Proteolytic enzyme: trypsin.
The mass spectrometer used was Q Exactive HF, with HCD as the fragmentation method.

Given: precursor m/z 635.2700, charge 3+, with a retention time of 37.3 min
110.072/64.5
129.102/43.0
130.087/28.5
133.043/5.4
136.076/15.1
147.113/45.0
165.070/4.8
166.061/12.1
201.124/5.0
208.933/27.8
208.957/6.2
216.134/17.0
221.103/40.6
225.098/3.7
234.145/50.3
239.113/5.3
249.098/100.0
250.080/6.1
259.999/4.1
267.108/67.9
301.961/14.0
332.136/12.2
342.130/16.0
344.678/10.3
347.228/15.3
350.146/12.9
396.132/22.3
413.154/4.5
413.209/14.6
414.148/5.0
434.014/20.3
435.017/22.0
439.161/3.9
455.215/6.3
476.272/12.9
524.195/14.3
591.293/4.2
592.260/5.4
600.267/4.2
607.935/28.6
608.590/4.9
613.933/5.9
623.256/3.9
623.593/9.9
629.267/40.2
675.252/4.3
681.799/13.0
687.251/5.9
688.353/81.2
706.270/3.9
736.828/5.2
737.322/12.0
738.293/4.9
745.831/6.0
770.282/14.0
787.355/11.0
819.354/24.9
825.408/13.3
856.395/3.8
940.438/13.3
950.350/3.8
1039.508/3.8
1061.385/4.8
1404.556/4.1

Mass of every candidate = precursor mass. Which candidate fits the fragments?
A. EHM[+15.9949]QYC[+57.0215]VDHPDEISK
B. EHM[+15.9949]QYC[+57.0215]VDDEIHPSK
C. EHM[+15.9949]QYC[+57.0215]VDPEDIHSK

Answer: A
Ion matches (b and y): 17 for A, 12 for B and 12 for C.

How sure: confident
Peak assignments:
147.113 y1
234.145 y2
347.228 y3
476.272 y4
591.293 y5
688.353 y6
344.678 y6 2+
825.408 y7
413.209 y7 2+
940.438 y8
1039.508 y9
600.267 y10 2+
681.799 y11 2+
745.831 y12 2+
819.354 y13 2+
267.108 b2
414.148 b3
129.102 y1-H2O
130.087 y1-NH3
216.134 y2-H2O
736.828 y12-H2O 2+
737.322 y12-NH3 2+
787.355 y13-CH4SO 2+
249.098 b2-H2O
350.146 b3-CH4SO
396.132 b3-H2O
524.195 b4-H2O
687.251 b5-H2O
1061.385 b8-H2O
770.282 b12-H2O 2+
239.113 a2
613.933 precursor-CH4SO 3+
629.267 precursor-H2O 3+
201.124 int(IS)
342.130 int(PDE)
439.161 int(M[+15.9949]QY)
455.215 int(PDEI)
110.072 imm(H)
133.043 imm(C(cam))
136.076 imm(Y)